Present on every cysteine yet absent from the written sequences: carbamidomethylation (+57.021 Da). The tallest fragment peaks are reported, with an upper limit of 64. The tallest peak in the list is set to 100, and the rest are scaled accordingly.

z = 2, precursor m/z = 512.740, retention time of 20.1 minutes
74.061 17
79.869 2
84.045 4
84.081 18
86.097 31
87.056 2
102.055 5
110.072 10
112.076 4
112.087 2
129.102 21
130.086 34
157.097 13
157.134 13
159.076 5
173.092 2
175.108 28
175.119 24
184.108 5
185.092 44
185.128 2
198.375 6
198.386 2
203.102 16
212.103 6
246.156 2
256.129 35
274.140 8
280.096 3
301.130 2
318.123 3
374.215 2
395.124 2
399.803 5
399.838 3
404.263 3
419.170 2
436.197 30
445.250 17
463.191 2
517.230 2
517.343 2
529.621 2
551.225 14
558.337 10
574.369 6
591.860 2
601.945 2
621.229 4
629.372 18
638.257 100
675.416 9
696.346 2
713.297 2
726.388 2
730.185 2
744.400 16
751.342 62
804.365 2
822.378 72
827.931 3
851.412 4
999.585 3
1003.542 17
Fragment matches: [(175.119, "y1 +R"), (436.197, "y3 +TC"), (551.225, "y4 +D"), (638.257, "y5 +S"), (751.342, "y6 +I"), (822.378, "y7 +A"), (203.102, "b2 +TT"), (274.140, "b3 +A"), (318.123, "y2-NH3"), (419.170, "y3-NH3"), (621.229, "y5-NH3"), (804.365, "y7-H2O"), (185.092, "b2-H2O"), (256.129, "b3-H2O"), (74.061, "a1"), (175.108, "a2"), (157.134, "int AI-CO"), (173.092, "int TA"), (185.128, "int AI"), (86.097, "imm. L/I"), (112.087, "imm. R-NH3")]
Ranking:
1. TTAISDTCR (very high, 99%)
Modified residues: only the fixed ones | Formula: C39H69N13O17S | Calculated mass: 1023.4655 Da | Matched intensity: 64% | Backbone bonds with an ion: 6 of 8 | Protein match: Putative vesicle-associated membrane protein (Vamp) (G4VKP4) | Position in protein: 305-313 | Order taken from the database: T7-C8
Further peaks fit a co-eluting peptide: HYNTNTETGLTKR, 3+, precursor 512.26. Ions: b2 301.130, y3 404.263, y4 517.343, y5 574.369, y6 675.416

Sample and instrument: The sample is from Schistosoma mansoni. Sample details: material: esophageal fragment; time: adult, 45 days after mouse infection. The sample was digested using trypsin.